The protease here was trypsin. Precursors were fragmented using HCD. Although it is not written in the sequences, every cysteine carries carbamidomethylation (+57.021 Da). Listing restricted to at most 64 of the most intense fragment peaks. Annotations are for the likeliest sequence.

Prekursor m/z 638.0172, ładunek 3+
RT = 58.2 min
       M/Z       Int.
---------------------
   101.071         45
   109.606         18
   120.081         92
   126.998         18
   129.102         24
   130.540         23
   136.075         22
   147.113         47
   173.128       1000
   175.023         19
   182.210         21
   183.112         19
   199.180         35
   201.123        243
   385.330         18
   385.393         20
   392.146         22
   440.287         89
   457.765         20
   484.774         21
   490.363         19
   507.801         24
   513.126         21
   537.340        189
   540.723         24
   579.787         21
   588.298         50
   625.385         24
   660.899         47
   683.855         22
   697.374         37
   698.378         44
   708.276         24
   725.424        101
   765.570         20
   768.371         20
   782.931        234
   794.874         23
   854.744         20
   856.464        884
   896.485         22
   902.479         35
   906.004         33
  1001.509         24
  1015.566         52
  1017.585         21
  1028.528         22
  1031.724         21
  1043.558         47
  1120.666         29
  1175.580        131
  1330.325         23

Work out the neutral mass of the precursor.
A neutral mass of 1911.030 Da follows from (m/z − 1.00728) × 3.

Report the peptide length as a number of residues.
17 residues in total.

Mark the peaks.
147.113 → y1 +K
440.287 → y4 +PPV
537.340 → y5 +P
697.374 → y6 +C
625.385 → y11^2+
660.899 → y12^2+ +A
725.424 → y13^2+ +E
782.931 → y14^2+ +D
856.464 → y15^2+ +F
906.004 → y16^2+ +V
201.123 → b2 +TV
129.102 → y1-18
183.112 → b2-18
173.128 → a2
392.146 → int. FDE
120.081 → imm. F

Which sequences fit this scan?
TVFDEAIRAVLCPPPVK (firm, 99%)

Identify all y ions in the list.
y1, y4, y5, y6, y11, y12, y13, y14, y15 and y16.

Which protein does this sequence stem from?
Ras-related C3 botulinum toxin substrate 1 (RAC1, P63000), residues 167 to 183; the same sequence is also encoded elsewhere (other genes: 1).

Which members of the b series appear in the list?
b2.

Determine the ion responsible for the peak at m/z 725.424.
The signal at m/z 725.424 is annotated y13^2+: the last 13 residues (EAIRAVLCPPPVK), charge 2+.